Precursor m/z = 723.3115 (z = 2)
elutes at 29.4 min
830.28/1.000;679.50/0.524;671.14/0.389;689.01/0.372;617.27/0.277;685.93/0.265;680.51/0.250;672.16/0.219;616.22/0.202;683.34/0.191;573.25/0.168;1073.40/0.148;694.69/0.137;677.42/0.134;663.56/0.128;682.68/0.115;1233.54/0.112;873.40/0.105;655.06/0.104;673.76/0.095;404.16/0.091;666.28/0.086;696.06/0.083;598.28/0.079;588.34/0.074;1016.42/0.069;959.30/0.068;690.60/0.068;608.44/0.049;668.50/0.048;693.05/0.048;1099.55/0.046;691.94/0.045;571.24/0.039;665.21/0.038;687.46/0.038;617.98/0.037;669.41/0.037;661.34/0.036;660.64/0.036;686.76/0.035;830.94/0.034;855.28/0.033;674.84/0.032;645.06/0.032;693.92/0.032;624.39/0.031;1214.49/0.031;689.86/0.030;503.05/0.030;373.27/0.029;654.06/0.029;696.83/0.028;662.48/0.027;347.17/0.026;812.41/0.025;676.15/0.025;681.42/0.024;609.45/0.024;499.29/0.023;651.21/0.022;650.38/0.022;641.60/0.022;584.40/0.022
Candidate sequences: {"VLC(+57.02)GGEPC(+57.02)PEN(+0.98)GR": "98%"}
Mods: carbamidomethylation on C3, carbamidomethylation on C8 and deamidation on N11; Error: +0.7 ppm; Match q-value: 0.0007; Neutral mass: 1444.608 Da; Order not fixed by the main ion series: P7-C8, P9-E10, G12-R13
Ion assignments: 347.17 = y3 | 373.27 = b3 | 573.25 = y5 | 598.28 = b6-H2O | 616.22 = b6 | 617.27 = y11²⁺ | 673.76 = y12²⁺ | 812.41 = y7-H2O | 830.28 = y7 | 855.28 = b8-H2O | 873.40 = b8 | 959.30 = y8 | 1016.42 = y9 | 1073.40 = y10 | 1099.55 = b10 | 1214.49 = b11 | 1233.54 = y11

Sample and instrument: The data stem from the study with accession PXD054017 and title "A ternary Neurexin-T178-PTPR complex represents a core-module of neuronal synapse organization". Organisms in this study: Mus musculus and Rattus norvegicus. Sample conditions: material: brain membrane fraction; treatment: affinity purification with anti-NXPH3; method: Orbitrap Elite, CID top10. Digest: trypsin. The experiment used CID for fragmentation. Low-resolution MS/MS; allow 0.5 m/z on fragment masses.